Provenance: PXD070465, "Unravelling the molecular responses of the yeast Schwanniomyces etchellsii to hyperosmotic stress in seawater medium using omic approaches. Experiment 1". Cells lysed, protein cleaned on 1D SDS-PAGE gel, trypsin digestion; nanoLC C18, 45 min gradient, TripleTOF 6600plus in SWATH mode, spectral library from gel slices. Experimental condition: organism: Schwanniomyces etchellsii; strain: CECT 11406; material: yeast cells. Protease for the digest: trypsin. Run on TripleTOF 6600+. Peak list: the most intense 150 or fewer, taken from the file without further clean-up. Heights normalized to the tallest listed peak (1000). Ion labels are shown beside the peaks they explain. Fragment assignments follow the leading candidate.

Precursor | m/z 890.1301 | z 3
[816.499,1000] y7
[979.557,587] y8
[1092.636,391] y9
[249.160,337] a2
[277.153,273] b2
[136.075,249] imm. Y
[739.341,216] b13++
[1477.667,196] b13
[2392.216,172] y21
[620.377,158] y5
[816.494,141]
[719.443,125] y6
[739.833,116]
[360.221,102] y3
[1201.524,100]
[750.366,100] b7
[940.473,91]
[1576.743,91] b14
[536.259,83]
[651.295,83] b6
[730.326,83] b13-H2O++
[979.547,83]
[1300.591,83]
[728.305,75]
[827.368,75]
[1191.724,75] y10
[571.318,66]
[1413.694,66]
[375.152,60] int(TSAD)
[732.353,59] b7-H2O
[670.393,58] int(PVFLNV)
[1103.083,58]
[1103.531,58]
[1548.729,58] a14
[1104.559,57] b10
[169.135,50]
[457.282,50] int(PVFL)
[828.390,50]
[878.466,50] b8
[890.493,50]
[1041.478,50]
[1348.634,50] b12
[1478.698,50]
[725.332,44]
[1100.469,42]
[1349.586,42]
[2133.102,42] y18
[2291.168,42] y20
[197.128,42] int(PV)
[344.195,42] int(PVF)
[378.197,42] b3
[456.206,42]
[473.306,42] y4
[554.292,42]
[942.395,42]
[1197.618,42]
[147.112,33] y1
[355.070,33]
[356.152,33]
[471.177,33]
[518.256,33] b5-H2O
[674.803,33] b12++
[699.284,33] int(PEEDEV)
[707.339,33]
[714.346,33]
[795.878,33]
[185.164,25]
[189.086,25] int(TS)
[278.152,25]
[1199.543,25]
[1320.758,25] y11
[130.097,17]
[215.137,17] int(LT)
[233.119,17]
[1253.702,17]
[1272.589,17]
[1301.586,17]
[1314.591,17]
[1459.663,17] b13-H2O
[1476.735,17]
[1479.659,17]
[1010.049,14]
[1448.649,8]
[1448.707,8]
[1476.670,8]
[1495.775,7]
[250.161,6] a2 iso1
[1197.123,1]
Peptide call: YLTSADVKPEEDEVLYPVFLNVK
Probability correct: 99%
Modified residues: none
Theoretical neutral mass: 2667.3684 Da
Precursor error: +0.0 ppm
Explained intensity: 71%